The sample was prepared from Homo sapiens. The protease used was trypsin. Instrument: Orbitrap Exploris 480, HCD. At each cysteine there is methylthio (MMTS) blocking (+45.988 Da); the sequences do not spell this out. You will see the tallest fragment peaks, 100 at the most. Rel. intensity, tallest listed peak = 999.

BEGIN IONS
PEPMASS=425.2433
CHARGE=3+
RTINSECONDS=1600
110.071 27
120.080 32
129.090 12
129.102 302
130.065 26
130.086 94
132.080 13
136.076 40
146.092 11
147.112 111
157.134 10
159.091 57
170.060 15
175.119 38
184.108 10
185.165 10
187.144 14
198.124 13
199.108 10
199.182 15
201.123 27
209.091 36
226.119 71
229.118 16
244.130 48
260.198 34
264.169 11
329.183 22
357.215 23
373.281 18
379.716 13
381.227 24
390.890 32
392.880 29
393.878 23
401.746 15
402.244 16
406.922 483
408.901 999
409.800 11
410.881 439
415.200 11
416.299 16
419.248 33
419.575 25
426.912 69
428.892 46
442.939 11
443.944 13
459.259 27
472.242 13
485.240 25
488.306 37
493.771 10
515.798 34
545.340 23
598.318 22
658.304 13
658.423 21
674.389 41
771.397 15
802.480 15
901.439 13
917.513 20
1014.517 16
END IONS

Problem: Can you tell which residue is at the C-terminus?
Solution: Lysine, written K.

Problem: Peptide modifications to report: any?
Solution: Nope.

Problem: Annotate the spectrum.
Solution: y1-H2O = 129.102; y1 = 147.112; y1-NH3 = 130.086; b2-H2O = 226.119; imm(W) = 159.091; b2 = 244.130; y5 = 674.389; y4 = 488.306; y2 = 260.198; y8^2 = 515.798; y7^2 = 459.259; parent-NH3^3 = 419.575; b3 = 357.215; y5-NH3^2 = 329.183; y7 = 917.513; y3 = 373.281; b8 = 1014.517; y6^2+i = 402.244; y6^2 = 401.746; y6 = 802.480; y3^2 = 187.144; b7 = 901.439; b4 = 472.242

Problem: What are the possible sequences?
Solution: {"DKIDKWDLIK": "high, 99%"}

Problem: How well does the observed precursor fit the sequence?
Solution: Computed m/z 425.2432, giving +0.2 ppm error.

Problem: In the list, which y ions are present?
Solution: y1, y2, y3, y4, y5, y6, y7 and y8.